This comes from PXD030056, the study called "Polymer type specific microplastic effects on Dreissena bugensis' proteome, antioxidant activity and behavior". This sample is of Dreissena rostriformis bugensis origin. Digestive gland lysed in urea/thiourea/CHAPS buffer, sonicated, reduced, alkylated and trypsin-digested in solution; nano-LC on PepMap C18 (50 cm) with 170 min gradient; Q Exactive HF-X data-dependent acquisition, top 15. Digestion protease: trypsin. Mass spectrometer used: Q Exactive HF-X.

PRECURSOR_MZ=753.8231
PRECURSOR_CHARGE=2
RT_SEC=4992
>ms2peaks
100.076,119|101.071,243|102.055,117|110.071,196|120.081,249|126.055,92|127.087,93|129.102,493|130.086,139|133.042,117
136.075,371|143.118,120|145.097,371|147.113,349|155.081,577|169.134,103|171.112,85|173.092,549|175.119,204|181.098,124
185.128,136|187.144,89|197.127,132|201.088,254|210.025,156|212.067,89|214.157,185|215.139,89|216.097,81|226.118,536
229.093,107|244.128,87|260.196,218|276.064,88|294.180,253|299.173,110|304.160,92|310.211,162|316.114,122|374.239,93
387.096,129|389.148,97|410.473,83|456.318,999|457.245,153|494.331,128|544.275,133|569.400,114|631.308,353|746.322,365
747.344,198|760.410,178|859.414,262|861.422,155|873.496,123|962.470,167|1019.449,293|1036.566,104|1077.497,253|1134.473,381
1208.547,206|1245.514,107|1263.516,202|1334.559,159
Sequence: ATAEDC(+57.02)LDSSYFK, 99%
Mods: carbamidomethylation on C6 | Monoisotopic mass: 1505.6344 Da | Mass error: -1.8 ppm | Backbone bonds with an ion: 10 of 12 | Source protein: cyclin-dependent kinase (DPMN_173418, A0A9D4IHJ6) | Neutral mass: 1505.632 Da | Residues whose order the peaks leave open: A1-T2, L7-D8
Ions assigned: y1 = 147.113, y2 = 294.180, y3 = 457.245, y4 = 544.275, y5 = 631.308, y7 = 859.414, y8 = 1019.449, y9 = 1134.473, y10 = 1263.516, y11 = 1334.559, b2 = 173.092, b3 = 244.128, y1-H2O = 129.102, y1-NH3 = 130.086, y10-H2O = 1245.514, b2-H2O = 155.081, b3-H2O = 226.118, a2 = 145.097, internal AE = 201.088, internal DC(+57.02) = 276.064, internal AED = 316.114, internal DC(+57.02)L = 389.148, imm. E = 102.055, imm. F = 120.081, imm. C(cam) = 133.042, imm. Y = 136.075